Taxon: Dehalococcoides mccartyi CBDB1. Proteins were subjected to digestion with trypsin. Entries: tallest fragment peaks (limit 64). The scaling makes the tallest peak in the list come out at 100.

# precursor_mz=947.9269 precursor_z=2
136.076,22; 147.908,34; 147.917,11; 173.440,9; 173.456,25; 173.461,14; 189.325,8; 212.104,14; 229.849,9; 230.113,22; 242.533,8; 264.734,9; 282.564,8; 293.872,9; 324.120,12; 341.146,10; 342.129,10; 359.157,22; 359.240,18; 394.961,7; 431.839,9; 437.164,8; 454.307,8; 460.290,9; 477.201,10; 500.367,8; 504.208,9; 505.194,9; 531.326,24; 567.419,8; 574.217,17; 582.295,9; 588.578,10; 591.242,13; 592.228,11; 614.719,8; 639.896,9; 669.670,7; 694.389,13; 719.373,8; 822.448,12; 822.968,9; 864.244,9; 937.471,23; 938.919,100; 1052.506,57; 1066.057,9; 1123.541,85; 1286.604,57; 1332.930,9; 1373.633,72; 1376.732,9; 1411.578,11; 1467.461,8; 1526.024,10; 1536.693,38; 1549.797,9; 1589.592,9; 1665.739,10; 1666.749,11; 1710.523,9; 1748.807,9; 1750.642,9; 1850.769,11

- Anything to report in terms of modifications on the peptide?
  No.

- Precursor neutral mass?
  It comes to 1893.839 Da, via (m/z − 1.00728) × 2.

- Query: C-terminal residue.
  Arginine (R)

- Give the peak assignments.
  {"y3": 359.240, "y4": 460.290, "y5": 531.326, "y6": 694.389, "y7": 822.448, "y8": 937.471, "y9": 1052.506, "y10": 1123.541, "y11": 1286.604, "y12": 1373.633, "y13": 1536.693, "y14": 1665.739, "b2": 230.113, "b3": 359.157, "b2-H2O": 212.104, "b3-H2O": 341.146, "b3-NH3": 342.129, "b4-H2O": 504.208, "b4-NH3": 505.194, "b5-H2O": 591.242, "b5-NH3": 592.228, "p-H2O^2": 938.919, "internal SYAD": 437.164, "Imm-Y": 136.076, "y14 isotope": 1666.749}

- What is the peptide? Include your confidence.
  #1 QTEYSYADDQYATALR [high]

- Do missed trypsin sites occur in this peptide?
  Count: 0.